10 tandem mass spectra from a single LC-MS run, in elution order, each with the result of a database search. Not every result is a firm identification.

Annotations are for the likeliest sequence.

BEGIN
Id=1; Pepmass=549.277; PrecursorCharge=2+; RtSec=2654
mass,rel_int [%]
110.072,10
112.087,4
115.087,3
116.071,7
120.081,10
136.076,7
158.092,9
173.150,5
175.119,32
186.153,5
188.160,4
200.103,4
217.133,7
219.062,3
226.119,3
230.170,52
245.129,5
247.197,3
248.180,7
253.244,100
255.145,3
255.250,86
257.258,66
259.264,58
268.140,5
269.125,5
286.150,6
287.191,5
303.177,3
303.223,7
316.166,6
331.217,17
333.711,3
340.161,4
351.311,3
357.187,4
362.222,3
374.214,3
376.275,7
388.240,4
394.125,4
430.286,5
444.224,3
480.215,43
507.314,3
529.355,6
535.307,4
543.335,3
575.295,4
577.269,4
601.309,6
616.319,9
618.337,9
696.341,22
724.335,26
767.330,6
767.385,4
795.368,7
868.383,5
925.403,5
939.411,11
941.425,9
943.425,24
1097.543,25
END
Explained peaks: 175.12 -> y1; 303.18 -> y2; 374.21 -> y3; 618.34 -> y5; 767.33 -> y6; 331.22 -> b1; 480.22 -> b2; 577.27 -> b3; 724.34 -> b4; 795.37 -> b5; 158.09 -> y1-NH3; 286.15 -> y2-NH3; 357.19 -> y3-NH3; 601.31 -> y5-NH3; 303.22 -> a1; 696.34 -> a4; 1097.54 -> precursor; 316.17 -> internal PFA; 394.13 -> internal C[+45.9877]PF; 444.22 -> internal PFAQ; 112.09 -> R-NH3 immonium; 120.08 -> F immonium; 230.17 -> tag ion
Best candidate: [+229.1629]-TC[+45.9877]PFAQR, probability 85%

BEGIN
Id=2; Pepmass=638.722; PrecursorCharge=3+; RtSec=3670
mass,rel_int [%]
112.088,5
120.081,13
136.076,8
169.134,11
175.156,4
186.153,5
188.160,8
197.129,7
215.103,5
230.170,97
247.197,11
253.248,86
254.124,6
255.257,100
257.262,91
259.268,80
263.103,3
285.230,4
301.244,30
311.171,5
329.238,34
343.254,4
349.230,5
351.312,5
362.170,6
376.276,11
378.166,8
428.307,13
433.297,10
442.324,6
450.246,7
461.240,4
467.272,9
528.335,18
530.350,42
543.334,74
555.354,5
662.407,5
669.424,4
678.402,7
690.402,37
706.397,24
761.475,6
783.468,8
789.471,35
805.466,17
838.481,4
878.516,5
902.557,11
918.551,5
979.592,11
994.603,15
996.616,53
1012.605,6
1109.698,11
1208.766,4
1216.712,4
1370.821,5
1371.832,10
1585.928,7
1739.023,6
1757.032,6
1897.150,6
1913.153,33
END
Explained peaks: -
Best candidate: no peptide assigned

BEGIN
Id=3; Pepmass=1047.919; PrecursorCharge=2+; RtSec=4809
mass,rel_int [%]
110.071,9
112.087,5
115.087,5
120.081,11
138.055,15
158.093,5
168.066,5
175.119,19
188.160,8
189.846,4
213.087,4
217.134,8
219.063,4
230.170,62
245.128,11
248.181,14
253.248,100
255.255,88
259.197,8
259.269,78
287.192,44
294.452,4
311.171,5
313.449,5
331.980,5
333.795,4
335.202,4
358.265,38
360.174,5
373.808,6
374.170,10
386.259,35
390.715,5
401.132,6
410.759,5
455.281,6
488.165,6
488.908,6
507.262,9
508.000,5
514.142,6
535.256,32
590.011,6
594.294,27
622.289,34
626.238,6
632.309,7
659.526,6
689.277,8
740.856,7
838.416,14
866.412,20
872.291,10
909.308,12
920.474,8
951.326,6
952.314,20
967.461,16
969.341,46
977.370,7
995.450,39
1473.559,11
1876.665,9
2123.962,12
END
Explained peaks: 175.12 -> y1; 626.24 -> y6; 872.29 -> y8; 969.34 -> y9; 1473.56 -> y13; 287.19 -> b1; 386.26 -> b2; 535.26 -> b3; 622.29 -> b4; 866.41 -> b6; 995.45 -> b7; 158.09 -> y1-NH3; 951.33 -> y9-H2O; 952.31 -> y9-NH3; 259.20 -> a1; 358.27 -> a2; 507.26 -> a3; 594.29 -> a4; 838.42 -> a6; 967.46 -> a7; 374.17 -> internal PFE; 401.13 -> internal PPC[+45.9877]G; 488.17 -> internal PPC[+45.9877]GS; 112.09 -> R-NH3 immonium; 120.08 -> F immonium; 230.17 -> tag ion
Best candidate: [+229.1629]-GVC[+45.9877]SPFEMPPC[+45.9877]GSSAC[+45.9877]R, probability 90%

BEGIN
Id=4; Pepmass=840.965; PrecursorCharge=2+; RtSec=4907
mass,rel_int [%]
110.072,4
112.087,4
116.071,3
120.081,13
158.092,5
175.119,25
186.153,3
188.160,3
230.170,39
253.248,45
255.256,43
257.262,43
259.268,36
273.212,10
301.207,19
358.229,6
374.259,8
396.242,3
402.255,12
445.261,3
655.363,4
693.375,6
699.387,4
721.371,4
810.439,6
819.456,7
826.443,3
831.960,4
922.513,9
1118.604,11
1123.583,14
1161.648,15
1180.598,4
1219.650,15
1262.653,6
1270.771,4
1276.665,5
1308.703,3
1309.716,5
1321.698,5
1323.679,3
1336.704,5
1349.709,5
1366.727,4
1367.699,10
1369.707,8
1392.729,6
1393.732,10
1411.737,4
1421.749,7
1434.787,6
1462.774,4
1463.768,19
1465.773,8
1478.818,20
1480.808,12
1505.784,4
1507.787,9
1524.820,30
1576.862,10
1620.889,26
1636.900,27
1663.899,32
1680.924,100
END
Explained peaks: 175.12 -> y1; 301.21 -> b1; 402.26 -> b2; 721.37 -> b5; 1118.60 -> b9; 1336.70 -> b11; 1393.73 -> b12; 158.09 -> y1-NH3; 1262.65 -> y12-NH3; 273.21 -> a1; 374.26 -> a2; 693.38 -> a5; 831.96 -> precursor-H2O++; 1680.92 -> precursor; 112.09 -> R-NH3 immonium; 120.08 -> F immonium; 230.17 -> tag ion
Best candidate: [TMT6plex]-ATPAEVLANAFGLR with a sodium ion in place of a proton (+21.982 Da) (unlocalised), probability 65%

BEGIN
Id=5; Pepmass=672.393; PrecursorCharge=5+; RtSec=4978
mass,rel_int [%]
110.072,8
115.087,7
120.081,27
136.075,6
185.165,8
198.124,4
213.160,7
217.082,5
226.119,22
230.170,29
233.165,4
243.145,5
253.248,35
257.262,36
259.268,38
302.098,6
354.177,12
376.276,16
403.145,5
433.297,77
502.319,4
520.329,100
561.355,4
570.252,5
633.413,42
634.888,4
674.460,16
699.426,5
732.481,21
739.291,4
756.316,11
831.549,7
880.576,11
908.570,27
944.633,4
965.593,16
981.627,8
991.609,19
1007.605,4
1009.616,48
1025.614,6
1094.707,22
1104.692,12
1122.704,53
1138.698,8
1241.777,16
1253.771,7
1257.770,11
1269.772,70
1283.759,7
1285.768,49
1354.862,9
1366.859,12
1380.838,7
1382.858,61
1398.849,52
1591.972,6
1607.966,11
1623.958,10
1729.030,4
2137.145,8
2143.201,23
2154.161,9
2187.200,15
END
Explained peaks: 376.28 -> y1; 433.30 -> y2; 520.33 -> y3; 633.41 -> y4; 732.48 -> y5; 831.55 -> y6; 944.63 -> y7; 674.46 -> b2; 908.57 -> b4; 1009.62 -> b5; 1122.70 -> b6; 1269.77 -> b7; 1382.86 -> b8; 1607.97 -> b10; 502.32 -> y3-H2O; 991.61 -> b5-H2O; 1104.69 -> b6-H2O; 880.58 -> a4; 981.63 -> a5; 1094.71 -> a6; 1241.78 -> a7; 1354.86 -> a8; 185.17 -> internal LV-CO; 198.12 -> internal PQ-CO; 213.16 -> internal LV; 217.08 -> internal TD; 226.12 -> internal PQ; 302.10 -> internal DAD; 354.18 -> internal PQQ; 403.15 -> internal TDAD; 570.25 -> internal PQQTD; 110.07 -> H immonium; 120.08 -> F immonium; 136.08 -> Y immonium; 230.17 -> tag ion
Best candidate: [TMT6plex]-SK[TMT6plex]PHTIFLPQQTDADYILVVLSGK[TMT6plex], probability 75%

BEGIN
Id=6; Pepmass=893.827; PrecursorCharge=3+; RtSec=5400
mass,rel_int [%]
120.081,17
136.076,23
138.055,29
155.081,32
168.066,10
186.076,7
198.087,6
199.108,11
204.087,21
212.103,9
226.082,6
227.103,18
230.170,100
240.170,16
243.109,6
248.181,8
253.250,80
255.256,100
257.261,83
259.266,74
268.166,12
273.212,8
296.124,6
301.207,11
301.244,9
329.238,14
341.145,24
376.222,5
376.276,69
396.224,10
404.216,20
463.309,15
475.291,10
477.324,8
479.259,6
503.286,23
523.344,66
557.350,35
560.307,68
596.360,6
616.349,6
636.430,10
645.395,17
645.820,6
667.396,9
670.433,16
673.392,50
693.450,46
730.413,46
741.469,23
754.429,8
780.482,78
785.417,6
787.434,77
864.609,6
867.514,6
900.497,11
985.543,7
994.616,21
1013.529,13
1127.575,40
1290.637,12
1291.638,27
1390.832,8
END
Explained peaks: 376.28 -> y1; 523.34 -> y2; 636.43 -> y3; 693.45 -> y4; 780.48 -> y5; 994.62 -> y7; 301.21 -> b1; 404.22 -> b2; 503.29 -> b3; 560.31 -> b4; 673.39 -> b5; 730.41 -> b6; 787.43 -> b7; 1013.53 -> b9; 1127.58 -> b10; 1290.64 -> b11; 273.21 -> a1; 376.22 -> a2; 475.29 -> a3; 645.40 -> a5; 155.08 -> internal GP; 199.11 -> internal PE-CO; 212.10 -> internal GGP; 227.10 -> internal PE; 268.17 -> internal PGI; 341.15 -> internal PEN; 396.22 -> internal PGIQ; 120.08 -> F immonium; 136.08 -> Y immonium; 230.17 -> tag ion
Best candidate: [+229.1629]-ACVGIGGPENYPGIQTLSGLFK[+229.1629], probability 90%

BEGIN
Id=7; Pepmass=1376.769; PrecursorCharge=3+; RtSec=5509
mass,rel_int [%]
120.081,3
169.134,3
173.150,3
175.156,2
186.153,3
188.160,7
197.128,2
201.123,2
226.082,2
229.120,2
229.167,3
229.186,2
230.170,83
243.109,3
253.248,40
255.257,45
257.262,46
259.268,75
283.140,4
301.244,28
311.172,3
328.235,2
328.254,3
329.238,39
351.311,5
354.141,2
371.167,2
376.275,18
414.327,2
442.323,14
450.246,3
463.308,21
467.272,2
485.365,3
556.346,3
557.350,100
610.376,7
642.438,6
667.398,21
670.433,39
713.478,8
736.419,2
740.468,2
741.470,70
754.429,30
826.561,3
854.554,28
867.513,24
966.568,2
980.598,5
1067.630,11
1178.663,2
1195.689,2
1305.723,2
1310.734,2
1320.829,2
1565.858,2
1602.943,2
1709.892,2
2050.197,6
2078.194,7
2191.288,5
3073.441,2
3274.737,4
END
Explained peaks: 376.28 -> y1; 463.31 -> y2; 610.38 -> y3; 667.40 -> y4; 754.43 -> y5; 867.51 -> y6; 980.60 -> y7; 1067.63 -> y8; 1195.69 -> y9; 1565.86 -> y12; 3274.74 -> y28; 329.24 -> b1; 442.32 -> b2; 557.35 -> b3; 670.43 -> b4; 741.47 -> b5; 854.55 -> b6; 1320.83 -> b10; 1602.94 -> b13; 2078.19 -> b17; 2191.29 -> b18; 736.42 -> y5-H2O; 1178.66 -> y9-NH3; 301.24 -> a1; 414.33 -> a2; 642.44 -> a4; 713.48 -> a5; 826.56 -> a6; 2050.20 -> a17; 169.13 -> internal PV-CO; 197.13 -> internal PV; 201.12 -> internal LS; 229.12 -> internal LD; 243.11 -> internal QN; 283.14 -> internal PGQ; 311.17 -> internal PVN; 371.17 -> internal QNQ; 467.27 -> internal PVNR; 120.08 -> F immonium; 230.17 -> tag ion
Best candidate: [TMT6plex]-VLDLAIPVNRPGQIQSFLLSGN[Deamidated]QNQQSILSGFSK[TMT6plex], probability 65% / [TMT6plex]-VLDLAIPVNRPGQIQSFLLSGNQN[Deamidated]QQSILSGFSK[TMT6plex], probability 15%
The doubt is over which residue is modified.

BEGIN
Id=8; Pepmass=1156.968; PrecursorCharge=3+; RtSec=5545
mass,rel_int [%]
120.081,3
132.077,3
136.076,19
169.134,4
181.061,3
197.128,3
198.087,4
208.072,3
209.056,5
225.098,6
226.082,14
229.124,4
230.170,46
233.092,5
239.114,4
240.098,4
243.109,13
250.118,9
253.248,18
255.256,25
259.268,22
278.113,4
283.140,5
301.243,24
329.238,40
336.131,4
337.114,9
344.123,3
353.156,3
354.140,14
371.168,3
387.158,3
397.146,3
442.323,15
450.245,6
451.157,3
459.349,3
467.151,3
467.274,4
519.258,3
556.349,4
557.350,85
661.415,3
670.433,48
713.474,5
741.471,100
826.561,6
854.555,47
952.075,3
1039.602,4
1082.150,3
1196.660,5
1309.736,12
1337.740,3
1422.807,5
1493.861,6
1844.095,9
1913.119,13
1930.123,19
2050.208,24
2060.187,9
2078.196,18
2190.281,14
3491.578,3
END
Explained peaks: 329.24 -> b1; 442.32 -> b2; 557.35 -> b3; 670.43 -> b4; 741.47 -> b5; 854.56 -> b6; 1844.10 -> b15; 2078.20 -> b17; 1039.60 -> b17++; 519.26 -> y4-H2O; 1913.12 -> b16-H2O; 2060.19 -> b17-H2O; 301.24 -> a1; 713.47 -> a5; 826.56 -> a6; 2050.21 -> a17; 169.13 -> internal PV-CO; 197.13 -> internal PV; 243.11 -> internal NQ; 250.12 -> internal NY-CO; 278.11 -> internal NY; 283.14 -> internal PGQ; 371.17 -> internal QNQ; 467.27 -> internal PVNR; 120.08 -> F immonium; 136.08 -> Y immonium; 230.17 -> tag ion
Best candidate: [TMT6plex]-VLDLAIPVNRPGQLQSFLLSGNQNQQNYL, probability 90%
Mods: a TMT 6/10/11-plex tag on the N-terminus
Molecular formula: C152[13C]4H251N42[15N]O46
Calculated monoisotopic mass: 3467.8728 Da
Cleavage: one end was not made by the enzyme

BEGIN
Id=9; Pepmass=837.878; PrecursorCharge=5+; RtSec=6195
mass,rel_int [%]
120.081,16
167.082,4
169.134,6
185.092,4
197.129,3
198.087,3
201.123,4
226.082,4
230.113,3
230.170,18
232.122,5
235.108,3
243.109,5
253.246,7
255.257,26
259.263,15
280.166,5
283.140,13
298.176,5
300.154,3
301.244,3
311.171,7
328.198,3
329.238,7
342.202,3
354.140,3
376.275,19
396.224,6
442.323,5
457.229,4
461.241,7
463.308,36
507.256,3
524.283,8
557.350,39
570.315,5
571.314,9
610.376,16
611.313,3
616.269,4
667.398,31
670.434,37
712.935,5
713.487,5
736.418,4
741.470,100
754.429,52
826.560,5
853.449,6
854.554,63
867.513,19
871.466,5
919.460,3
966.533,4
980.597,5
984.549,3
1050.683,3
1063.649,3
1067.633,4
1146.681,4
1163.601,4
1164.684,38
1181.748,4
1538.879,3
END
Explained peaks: 376.28 -> y1; 463.31 -> y2; 610.38 -> y3; 667.40 -> y4; 754.43 -> y5; 867.51 -> y6; 980.60 -> y7; 1067.63 -> y8; 1164.68 -> y9; 736.42 -> y5-H2O; 1146.68 -> y9-H2O; 280.17 -> internal PSL-H2O; 283.14 -> internal PGQ; 298.18 -> internal PSL; 300.15 -> internal DLA; 311.17 -> internal PVN; 396.22 -> internal PGQL; 524.28 -> internal PGQLQ; 611.31 -> internal PGQLQS; 120.08 -> F immonium; 230.17 -> tag ion
Best candidate: [TMT6plex]-LDLAIPVNK[TMT6plex]PGQLQSFLLSGTQNQPSLLSGFSK[TMT6plex], probability 85%
Mods: a TMT 6/10/11-plex tag on the N-terminus, a TMT 6/10/11-plex tag on K9 and a TMT 6/10/11-plex tag on K33
Molecular formula: C182[13C]12H317N44[15N]3O54
Calculated monoisotopic mass: 4184.3818 Da
Cleavage: one end was not made by the enzyme

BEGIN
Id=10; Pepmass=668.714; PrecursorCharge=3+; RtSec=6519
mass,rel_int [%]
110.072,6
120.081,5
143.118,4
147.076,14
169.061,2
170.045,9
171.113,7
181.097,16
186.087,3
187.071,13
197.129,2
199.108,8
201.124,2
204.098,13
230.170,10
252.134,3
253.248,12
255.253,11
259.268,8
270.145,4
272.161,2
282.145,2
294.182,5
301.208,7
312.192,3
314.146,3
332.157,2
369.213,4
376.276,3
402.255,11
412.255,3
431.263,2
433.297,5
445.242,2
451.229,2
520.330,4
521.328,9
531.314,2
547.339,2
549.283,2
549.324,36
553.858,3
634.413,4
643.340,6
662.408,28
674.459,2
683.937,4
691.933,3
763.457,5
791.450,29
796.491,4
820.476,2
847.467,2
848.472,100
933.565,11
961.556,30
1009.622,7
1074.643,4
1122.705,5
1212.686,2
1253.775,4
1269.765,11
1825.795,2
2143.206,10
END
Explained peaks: 147.08 -> y1; 204.10 -> y2; 332.16 -> y4; 445.24 -> y5; 643.34 -> y7; 301.21 -> b1; 402.26 -> b2; 549.32 -> b3; 662.41 -> b4; 791.45 -> b5; 848.47 -> b6; 961.56 -> b7; 1074.64 -> b8; 186.09 -> y2-H2O; 187.07 -> y2-NH3; 314.15 -> y4-H2O; 531.31 -> b3-H2O; 521.33 -> a3; 634.41 -> a4; 763.46 -> a5; 820.48 -> a6; 933.57 -> a7; 143.12 -> internal GI-CO; 171.11 -> internal GI; 181.10 -> internal PT-H2O; 199.11 -> internal PT; 201.12 -> internal IS; 272.16 -> internal TLG; 294.18 -> internal LPT-H2O; 312.19 -> internal LPT; 369.21 -> internal PTLG; 120.08 -> F immonium; 230.17 -> tag ion
Best candidate: [TMT6plex]-ATFLEGIISSLPTLGAGQ, probability 99%
Mods: a TMT 6/10/11-plex tag on the N-terminus
Molecular formula: C88[13C]4H151N20[15N]O28
Calculated monoisotopic mass: 2003.1142 Da
Cleavage: one end was not made by the enzyme

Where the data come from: The sample derives from Lathyrus oleraceus subsp. oleraceus. For digestion, trypsin was used. The measurements were made on Q Exactive.